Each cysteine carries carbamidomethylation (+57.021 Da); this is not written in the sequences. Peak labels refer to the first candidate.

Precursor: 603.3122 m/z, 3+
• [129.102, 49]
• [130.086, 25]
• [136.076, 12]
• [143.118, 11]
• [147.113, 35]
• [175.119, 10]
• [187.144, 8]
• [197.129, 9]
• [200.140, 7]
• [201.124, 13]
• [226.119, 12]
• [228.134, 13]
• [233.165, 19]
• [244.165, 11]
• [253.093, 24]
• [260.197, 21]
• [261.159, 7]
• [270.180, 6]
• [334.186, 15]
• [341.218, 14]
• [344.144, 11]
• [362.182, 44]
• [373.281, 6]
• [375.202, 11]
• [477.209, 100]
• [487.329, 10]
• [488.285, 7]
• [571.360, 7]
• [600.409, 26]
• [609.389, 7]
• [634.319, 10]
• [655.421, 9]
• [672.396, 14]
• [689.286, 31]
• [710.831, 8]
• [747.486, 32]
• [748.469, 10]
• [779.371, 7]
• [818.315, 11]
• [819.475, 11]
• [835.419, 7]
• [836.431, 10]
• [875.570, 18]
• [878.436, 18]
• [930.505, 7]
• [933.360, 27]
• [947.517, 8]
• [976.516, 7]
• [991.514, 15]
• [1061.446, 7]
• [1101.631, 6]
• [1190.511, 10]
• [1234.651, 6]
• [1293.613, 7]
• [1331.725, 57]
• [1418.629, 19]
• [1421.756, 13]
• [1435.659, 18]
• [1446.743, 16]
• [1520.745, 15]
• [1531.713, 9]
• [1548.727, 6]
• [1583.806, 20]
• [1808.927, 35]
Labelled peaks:
mz,ion
147.113,y1 +K
260.197,y2 +L
373.281,y3 +L
187.144,y3 2+
487.329,y4 +N
244.165,y4 2+
600.409,y5 +L
747.486,y6 +F
875.570,y7 +K
1234.651,y10 +DED
1331.725,y11 +P
1446.743,y12 +D
1583.806,y13 +H
362.182,b3 +(pyro)-QIH
477.209,b4 +D
689.286,b6 +PD
933.360,b8 +ED
1061.446,b9 +K
1435.659,b12 +FLN
1548.727,b13 +L
129.102,y1-H2O
130.086,y1-NH3
1101.631,y9-H2O
1190.511,b10-H2O
1418.629,b12-NH3
1531.713,b13-NH3
197.129,a2
334.186,a3
1520.745,a13
200.140,int(LN-CO)
228.134,int(LN)
233.165,int(FL-CO)
253.093,int(HD)
261.159,int(FL)
341.218,int(LNL)
375.202,int(FLN)
488.285,int(FLNL)
Proposed peptide: (pyro)-QIHDPDEDKFLNLLK, secure, 99%
Modifications: cyclisation to pyroglutamate on the N-terminus | Calculated mass: 1806.9152 Da | Precursor error: -0.2 ppm | Explained intensity: 72% | Backbone bonds with an ion: 12 of 14 | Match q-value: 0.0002 | Protein's organism: Sordaria macrospora | Order not fixed by the main ion series: Q1-I2, E7-D8

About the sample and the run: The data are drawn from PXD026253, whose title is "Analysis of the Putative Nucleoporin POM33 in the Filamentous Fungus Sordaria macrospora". Organism(s): Sordaria macrospora. The study asks which proteins interact with the putative nucleoporin POM33 in Sordaria macrospora, and whether it anchors the STRIPAK complex. TagRFP-T pulldowns from a POM33-TagRFP-T complemented deletion strain were compared with a free TagRFP-T control strain, with three biological replicates in two independent experiments, followed by label-free quantification. Conditions of this sample: material: mycelium; medium: biomalt maize medium (BMM), liquid; time: 3 days growth; extract: anti-TagRFP-T pulldown, in-gel tryptic digest. Digestion of the proteins employed trypsin. MS/MS acquired on Q Exactive HF. Fragment peaks have been charge-reduced to 1+ wherever their charge could be determined.